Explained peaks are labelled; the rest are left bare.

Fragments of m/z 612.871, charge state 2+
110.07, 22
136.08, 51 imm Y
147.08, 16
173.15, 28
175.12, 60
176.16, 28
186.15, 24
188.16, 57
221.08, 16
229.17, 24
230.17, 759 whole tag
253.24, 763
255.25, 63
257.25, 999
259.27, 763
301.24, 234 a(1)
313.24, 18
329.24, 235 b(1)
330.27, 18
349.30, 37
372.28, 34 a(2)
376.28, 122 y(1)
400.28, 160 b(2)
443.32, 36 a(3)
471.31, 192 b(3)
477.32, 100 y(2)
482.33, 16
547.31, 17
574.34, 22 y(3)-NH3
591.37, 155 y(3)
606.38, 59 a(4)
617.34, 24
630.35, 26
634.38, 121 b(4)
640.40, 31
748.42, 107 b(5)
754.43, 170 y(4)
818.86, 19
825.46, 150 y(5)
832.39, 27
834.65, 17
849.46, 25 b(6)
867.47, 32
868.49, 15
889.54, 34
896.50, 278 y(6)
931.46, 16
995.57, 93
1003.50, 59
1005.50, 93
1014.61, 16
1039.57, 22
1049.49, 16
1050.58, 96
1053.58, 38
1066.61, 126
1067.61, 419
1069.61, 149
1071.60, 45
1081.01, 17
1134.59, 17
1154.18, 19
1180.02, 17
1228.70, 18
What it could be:
1) (+229.16)-VAAYNTK(+229.16) 0.99
PTMs: a TMT 6/10/11-plex tag on the N-terminus and a TMT 6/10/11-plex tag on K7
Molecular formula: C50[13C]8H95N11[15N]2O15
Calculated monoisotopic mass: 1223.7280 Da
Bond coverage: 6 of 6

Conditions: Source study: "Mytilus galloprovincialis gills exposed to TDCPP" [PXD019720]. Source organism: Mytilus galloprovincialis. Gill proteins extracted in urea/thiourea/CHAPS, pooled (4 gills), acetone-precipitated, reduced, alkylated, trypsin-digested, TMT6plex-labelled, high-pH reversed-phase fractionated (8 fractions); nanoLC-MS/MS on an LTQ Orbitrap Elite. Conditions of this sample: run type: fraction series; material: gills; mixed conditions: control, solvent control (acetone) and TDCPP 10 µg/L at 7 and 28 days; extract: high pH reversed-phase peptide fraction; fraction: fraction 5. Protein cleavage by trypsin. The instrument in this experiment was LTQ Orbitrap Elite.